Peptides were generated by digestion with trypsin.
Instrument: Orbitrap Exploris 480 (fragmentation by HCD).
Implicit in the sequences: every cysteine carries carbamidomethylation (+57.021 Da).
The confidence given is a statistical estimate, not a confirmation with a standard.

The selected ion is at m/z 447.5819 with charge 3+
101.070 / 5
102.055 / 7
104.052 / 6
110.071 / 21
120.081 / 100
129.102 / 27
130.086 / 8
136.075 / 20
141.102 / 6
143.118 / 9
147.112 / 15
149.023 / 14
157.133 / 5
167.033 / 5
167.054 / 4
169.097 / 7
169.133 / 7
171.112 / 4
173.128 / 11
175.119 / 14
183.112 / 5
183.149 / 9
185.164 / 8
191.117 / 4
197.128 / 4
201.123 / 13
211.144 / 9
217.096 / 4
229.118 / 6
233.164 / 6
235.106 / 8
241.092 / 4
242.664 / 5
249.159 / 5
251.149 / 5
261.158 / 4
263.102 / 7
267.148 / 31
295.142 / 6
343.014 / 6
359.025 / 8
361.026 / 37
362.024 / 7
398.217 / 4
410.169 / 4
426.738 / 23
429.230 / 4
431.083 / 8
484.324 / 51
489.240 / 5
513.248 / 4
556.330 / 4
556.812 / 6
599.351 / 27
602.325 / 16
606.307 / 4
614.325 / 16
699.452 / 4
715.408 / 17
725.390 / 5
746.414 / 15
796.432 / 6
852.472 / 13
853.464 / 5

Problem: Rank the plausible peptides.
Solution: IDFIHLLENAR - 0.99

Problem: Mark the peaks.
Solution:
E immonium	102.055
H immonium	110.071
F immonium	120.081
y1	175.119
a2	201.123
b2	229.118
int FIH	398.217
y7(2+)	426.738
y4	489.240
int DFIH	513.248
y9(2+)	556.812
y5	602.325
y10(2+)	614.325
y6	715.408
y7	852.472

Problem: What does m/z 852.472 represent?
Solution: That peak, m/z 852.472, is y7: the last 7 residues (HLLENAR), charge 1+.

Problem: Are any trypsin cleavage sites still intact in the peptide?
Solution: No missed sites.

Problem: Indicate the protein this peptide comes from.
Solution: histidine kinase (luxQ_11, A0A6N2W293, Bacteroides intestinalis), residues 149 to 159 (other genes whose proteins hold it: 3).

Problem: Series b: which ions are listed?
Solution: b2.